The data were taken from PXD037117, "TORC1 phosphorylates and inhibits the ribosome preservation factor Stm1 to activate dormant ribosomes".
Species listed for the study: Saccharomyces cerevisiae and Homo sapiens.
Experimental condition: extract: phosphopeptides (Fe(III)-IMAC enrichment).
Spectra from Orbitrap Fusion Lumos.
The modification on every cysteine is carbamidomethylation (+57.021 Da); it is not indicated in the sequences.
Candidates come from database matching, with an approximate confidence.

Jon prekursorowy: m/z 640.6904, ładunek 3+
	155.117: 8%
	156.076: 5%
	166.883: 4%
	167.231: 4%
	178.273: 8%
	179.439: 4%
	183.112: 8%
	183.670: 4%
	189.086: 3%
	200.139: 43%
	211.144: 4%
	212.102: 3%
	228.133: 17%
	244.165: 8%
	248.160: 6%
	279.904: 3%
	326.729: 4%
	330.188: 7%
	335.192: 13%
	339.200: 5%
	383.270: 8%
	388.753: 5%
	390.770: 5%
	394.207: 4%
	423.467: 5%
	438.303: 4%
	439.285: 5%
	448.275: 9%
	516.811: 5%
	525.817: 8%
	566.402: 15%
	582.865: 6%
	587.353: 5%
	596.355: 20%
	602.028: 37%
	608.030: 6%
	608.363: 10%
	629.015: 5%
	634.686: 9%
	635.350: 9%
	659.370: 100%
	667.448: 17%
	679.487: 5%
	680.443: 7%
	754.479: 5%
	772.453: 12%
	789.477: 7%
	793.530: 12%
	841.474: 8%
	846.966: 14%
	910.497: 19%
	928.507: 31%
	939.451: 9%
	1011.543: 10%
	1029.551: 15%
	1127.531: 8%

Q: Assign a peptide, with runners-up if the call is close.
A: NLKKPVLTSS[+79.9663]LPNLSTK (0.85) or NLKKPVLTS[+79.9663]SLPNLSTK (0.10)

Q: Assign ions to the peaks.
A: 248.160 (y2), 335.192 (y3), 448.275 (y4), 659.370 (y6), 330.188 (y6^2+), 772.453 (y7), 939.451 (y8), 1127.531 (y10), 846.966 (y15^2+), 228.133 (b2), 680.443 (b6), 793.530 (b7), 841.474 (y8-H3PO4), 928.507 (y9-H3PO4), 1029.551 (y10-H3PO4), 339.200 (b3-NH3), 388.753 (b7-NH3^2+), 525.817 (b10-H3PO4^2+), 200.139 (a2), 608.030 (p-H3PO4^3+), 634.686 (p-H2O^3+), 189.086 (int. TS), 211.144 (int. LP), 212.102 (int. PN), 438.303 (int. KPVL), 608.363 (p-H3PO4^3+ 13C)

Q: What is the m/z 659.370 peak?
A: m/z 659.370 represents y6, namely the last 6 residues (PNLSTK), charge 1+.